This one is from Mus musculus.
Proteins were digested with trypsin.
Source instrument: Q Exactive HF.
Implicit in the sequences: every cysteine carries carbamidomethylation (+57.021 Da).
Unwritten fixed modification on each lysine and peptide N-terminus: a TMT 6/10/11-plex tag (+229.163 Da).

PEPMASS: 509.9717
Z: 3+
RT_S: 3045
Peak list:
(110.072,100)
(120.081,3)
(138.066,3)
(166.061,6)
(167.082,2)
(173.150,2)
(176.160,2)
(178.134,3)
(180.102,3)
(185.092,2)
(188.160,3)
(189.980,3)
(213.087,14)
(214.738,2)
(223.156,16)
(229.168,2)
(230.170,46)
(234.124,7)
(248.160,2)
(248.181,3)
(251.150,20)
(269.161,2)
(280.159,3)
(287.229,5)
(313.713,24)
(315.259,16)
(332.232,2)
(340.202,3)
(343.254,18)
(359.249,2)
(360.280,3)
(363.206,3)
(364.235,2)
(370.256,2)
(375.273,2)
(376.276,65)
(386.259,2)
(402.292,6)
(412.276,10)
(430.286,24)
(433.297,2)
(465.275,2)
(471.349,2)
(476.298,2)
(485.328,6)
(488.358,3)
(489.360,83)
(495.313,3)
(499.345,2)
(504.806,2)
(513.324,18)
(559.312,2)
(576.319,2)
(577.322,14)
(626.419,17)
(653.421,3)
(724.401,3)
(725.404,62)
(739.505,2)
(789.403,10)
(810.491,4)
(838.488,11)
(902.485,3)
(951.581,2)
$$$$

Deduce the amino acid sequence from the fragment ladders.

The precursor has m/z 509.9717 and charge 3+, which gives a neutral mass of 1526.893 Da.

Stepping through the y ions from the C-terminus, beginning from water plus a proton (19.018):
y1 376.276: +357.258 = K(+229.16)
y2 489.360: +113.084 = L/I
y3 626.419: +137.059 = H
y4 739.505: +113.086 = L/I
y6 951.581: +212.076 = maybe D + P; order not shown
From the final y ion to the full peptide (MH+): 576.32 = unidentified residues

Here is the b series, read from the N-terminus and starting from a proton (1.007):
b1 343.254: +342.247 = L/I with the terminal +229.16
b2 430.286: +87.032 = S
b3 577.322: +147.036 = M(+15.99)
b5 789.403: +212.081 = maybe D + P; order not shown
b6 902.485: +113.082 = L/I
From the final b ion to the whole peptide (MH+ minus water): 607.40 = unidentified residues

Sequence with mass gaps: LSM(ox)<gap 212.081>LHLK. L is written for L/I.

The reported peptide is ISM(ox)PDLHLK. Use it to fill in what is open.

212.081 Da is PD, whose residues add up to 212.080.
The whole peptide comes to 1526.890 Da, against 1526.893 measured.

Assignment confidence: 99%
What each peak is: y1 at 376.276, y2 at 489.360, y3 at 626.419, y3^2 at 313.713, y4 at 739.505, y4^2 at 370.256, y6 at 951.581, y6^2 at 476.298, b1 at 343.254, b2 at 430.286, b3 at 577.322, b5 at 789.403, b6 at 902.485, y1-NH3 at 359.249, y2-H2O at 471.349, b2-H2O at 412.276, b3-CH4SO at 513.324, b3-H2O at 559.312, b5-CH4SO at 725.404, b6-CH4SO at 838.488, a1 at 315.259, a2 at 402.292, internal-PD-CO at 185.092, internal-PD at 213.087, internal-LH-CO at 223.156, internal-LH at 251.150, internal-LHL at 364.235, imm(H) at 110.072, tag ion at 230.170